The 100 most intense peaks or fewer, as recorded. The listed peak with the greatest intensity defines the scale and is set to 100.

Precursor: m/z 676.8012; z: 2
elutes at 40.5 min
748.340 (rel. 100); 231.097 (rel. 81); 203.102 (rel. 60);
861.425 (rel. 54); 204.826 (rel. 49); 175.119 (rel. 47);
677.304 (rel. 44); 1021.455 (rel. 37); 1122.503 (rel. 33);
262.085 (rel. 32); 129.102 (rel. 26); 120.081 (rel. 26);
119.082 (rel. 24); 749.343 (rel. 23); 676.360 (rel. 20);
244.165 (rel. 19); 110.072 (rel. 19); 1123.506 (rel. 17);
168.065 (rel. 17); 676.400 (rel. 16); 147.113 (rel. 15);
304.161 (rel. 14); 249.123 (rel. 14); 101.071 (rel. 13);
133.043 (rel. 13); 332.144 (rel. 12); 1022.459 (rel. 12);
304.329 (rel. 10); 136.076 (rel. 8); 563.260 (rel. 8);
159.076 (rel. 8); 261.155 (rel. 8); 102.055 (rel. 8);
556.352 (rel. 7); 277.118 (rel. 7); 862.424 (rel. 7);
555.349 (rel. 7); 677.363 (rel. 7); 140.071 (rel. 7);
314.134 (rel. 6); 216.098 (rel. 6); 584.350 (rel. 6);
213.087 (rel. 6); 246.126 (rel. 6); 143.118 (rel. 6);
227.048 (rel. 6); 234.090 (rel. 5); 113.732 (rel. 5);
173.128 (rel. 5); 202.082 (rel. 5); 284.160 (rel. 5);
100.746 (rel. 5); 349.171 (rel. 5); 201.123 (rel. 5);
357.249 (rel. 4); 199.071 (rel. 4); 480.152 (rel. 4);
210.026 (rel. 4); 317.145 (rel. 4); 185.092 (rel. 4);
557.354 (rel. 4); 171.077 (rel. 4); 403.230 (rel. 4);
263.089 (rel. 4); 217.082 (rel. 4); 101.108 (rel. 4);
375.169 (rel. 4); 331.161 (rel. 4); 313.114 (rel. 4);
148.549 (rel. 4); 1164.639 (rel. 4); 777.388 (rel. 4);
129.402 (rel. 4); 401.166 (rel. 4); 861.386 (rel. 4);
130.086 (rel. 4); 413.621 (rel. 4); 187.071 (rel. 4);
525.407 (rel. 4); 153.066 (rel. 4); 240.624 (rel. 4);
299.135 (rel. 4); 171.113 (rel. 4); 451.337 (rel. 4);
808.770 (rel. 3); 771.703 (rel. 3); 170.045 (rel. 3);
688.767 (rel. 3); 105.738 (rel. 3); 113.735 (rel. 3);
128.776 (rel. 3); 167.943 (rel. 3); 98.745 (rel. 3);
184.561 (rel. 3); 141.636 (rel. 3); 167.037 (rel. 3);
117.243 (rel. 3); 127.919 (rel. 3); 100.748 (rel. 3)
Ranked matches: {"TETC(+57.02)IANC(+57.02)VER": "secure"}
Mods: carbamidomethylation on C4 and carbamidomethylation on C8
Theoretical neutral mass: 1351.5860 Da
Precursor mass error: +1.3 ppm
Annotated peaks: imm. E 102.06, imm. C(cam) 133.04, y1 175.12, a2 203.10, b2-H2O 213.09, b2 231.10, TC(+57.02)-CO internal 234.09, TC(+57.02) internal 262.09, TC(+57.02) internal isotope 263.09, y2 304.16, b3-H2O 314.13, b3 332.14, TC(+57.02)I internal 375.17, y3 403.23, y4 563.26, y6 748.34, y6 isotope 749.34, y7 861.43, y7 isotope 862.42, y8 1021.46, y8 isotope 1022.46, y9 1122.50, y9 isotope 1123.51

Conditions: Proteolysis was carried out with trypsin. The instrument used was Q Exactive.